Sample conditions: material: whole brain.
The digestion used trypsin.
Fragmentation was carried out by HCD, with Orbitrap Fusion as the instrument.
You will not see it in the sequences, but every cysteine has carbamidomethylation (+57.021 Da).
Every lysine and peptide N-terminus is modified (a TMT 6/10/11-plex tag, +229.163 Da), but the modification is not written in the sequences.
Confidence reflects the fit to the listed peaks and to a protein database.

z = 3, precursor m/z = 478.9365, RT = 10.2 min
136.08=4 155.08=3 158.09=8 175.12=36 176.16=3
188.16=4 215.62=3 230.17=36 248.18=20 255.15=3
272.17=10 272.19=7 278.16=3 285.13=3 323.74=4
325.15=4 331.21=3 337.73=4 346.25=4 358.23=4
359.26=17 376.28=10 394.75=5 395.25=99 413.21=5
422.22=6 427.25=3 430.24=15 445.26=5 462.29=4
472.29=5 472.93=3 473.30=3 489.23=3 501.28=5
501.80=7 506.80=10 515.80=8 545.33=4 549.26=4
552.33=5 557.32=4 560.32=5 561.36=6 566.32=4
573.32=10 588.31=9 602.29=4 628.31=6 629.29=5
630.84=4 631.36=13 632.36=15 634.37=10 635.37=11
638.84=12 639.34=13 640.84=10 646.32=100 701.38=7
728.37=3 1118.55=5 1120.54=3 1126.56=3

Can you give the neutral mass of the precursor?
1433.788 Da. Working: subtract the proton mass 1.00728 from the m/z, then multiply by 3.

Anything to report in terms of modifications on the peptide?
Modifications to report: none.

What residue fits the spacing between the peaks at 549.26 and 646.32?
Measured gap 97.06 versus residue mass 97.05: a match to proline (P).

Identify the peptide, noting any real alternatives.
SKDPGSTER
Confidence: 0.99

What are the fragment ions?
175.12 (y1), 549.26 (y5), 646.32 (y6), 337.73 (b2(2+)), 395.25 (b3(2+)), 472.29 (b5(2+)), 515.80 (b6(2+)), 566.32 (b7(2+)), 630.84 (b8(2+)), 158.09 (y1-17), 628.31 (y6-18), 629.29 (y6-17), 506.80 (b6-18(2+)), 557.32 (b7-18(2+)), 472.93 (p-18(3+)), 155.08 (int(PG)), 230.17 (tag ion)

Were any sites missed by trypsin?
The chain stayed uncut after K2, which makes 1.

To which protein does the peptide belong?
Zinc finger, MYND-type containing 8 (Zmynd8, A0A8I5XZV4), residues 38 to 46.

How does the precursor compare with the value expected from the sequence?
The deviation from the calculated m/z of 478.9366 is -0.2 ppm.

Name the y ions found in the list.
y1, y5 and y6.